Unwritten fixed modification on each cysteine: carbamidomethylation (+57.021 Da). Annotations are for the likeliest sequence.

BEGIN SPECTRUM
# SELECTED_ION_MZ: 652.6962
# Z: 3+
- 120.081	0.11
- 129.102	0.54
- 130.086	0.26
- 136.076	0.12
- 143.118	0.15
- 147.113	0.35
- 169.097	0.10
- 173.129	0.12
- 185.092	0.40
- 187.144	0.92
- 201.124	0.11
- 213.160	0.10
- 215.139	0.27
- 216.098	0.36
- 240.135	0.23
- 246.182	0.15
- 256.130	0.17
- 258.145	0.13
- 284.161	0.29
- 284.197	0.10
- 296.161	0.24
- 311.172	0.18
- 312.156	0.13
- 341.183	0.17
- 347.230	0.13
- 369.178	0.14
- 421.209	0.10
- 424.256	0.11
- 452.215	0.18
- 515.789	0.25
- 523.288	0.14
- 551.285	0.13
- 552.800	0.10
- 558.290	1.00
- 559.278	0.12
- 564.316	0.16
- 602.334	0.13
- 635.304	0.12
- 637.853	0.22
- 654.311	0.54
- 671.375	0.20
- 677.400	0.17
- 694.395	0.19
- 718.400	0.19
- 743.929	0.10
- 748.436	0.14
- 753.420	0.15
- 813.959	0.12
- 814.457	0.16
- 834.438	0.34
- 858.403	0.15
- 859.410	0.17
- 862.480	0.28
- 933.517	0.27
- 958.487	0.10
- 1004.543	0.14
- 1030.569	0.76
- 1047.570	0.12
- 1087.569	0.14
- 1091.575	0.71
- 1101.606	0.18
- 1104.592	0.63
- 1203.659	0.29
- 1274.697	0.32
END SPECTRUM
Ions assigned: nothing assigned
Rank 1: no reliable match
Observed mass: 1955.067 Da

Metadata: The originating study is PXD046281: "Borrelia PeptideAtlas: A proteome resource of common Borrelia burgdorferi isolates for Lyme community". Taxonomy: Borreliella burgdorferi. Sample details: run type: fraction series; strain: B31-5A4; extract: total proteome, high pH reversed-phase fractionation; fraction: fraction 4.